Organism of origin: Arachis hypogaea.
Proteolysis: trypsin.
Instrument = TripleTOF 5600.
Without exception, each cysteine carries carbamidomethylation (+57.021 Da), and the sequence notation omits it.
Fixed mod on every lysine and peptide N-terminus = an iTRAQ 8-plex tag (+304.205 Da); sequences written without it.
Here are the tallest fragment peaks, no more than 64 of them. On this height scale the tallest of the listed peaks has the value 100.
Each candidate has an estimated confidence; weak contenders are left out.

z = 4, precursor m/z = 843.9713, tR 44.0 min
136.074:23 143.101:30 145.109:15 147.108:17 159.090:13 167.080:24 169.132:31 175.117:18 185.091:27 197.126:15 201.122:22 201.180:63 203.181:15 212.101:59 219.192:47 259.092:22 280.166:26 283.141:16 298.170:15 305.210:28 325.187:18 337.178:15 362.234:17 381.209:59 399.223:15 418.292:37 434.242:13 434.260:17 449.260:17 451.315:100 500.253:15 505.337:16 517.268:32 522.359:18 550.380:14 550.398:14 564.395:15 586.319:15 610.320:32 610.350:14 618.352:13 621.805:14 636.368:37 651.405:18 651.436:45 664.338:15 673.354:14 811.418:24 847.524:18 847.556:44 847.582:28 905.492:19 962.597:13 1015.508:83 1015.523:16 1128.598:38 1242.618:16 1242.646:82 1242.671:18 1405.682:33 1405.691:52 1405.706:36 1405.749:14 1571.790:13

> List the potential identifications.
GSHSINDLNYPSITLPNLGLDPVTVK
How sure: 99%
Not ruled out: none close

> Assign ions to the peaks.
* 136.07 = imm(Y)
* 305.21 = intact tag
* 325.19 = int LPN
* 337.18 = b4^2
* 362.23 = b1
* 399.22 = int PSIT
* 449.26 = b2
* 451.32 = y1
* 550.38 = y2
* 586.32 = b3
* 610.32 = int PNLGLD
* 651.44 = y3
* 673.35 = b4
* 847.56 = y5
* 962.60 = y6
* 1015.51 = b7
* 1128.60 = b8
* 1242.65 = b9
* 1405.71 = b10
* 1571.79 = b12-H2O

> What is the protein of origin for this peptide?
Subtilisin-like protease (Ahy_B04g073476, A0A444ZQH8), residues 693 to 718.